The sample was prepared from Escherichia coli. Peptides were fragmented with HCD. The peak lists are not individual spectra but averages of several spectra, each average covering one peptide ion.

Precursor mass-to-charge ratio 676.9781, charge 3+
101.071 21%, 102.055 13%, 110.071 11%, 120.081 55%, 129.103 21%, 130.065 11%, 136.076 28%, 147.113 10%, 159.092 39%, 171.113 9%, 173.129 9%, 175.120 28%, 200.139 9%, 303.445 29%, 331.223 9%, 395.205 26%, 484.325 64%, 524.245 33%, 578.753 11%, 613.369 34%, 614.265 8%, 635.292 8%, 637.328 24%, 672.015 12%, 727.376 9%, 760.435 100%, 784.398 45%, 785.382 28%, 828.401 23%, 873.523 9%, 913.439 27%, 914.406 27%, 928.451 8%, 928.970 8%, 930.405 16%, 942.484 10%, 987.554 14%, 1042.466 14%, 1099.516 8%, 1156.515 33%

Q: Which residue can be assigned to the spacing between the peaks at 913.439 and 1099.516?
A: It works out to 186.077, which fits tryptophan (W) (residue mass 186.079).

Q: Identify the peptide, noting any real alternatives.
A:
  HGTW[Trp->Kynurenin]QTSAGWEFIEGYR (very strong, 99%)

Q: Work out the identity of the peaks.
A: 101.07 Imm-Q; 102.06 Imm-E; 110.07 Imm-H; 120.08 Imm-F; 136.08 Imm-Y; 159.09 Imm-W; 175.12 y1; 395.21 y3; 524.25 y4; 614.27 b5; 637.33 y5; 784.40 y6; 913.44 y7; 930.41 b9; 1099.52 y8

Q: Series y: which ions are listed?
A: y1, y3, y4, y5, y6, y7 and y8.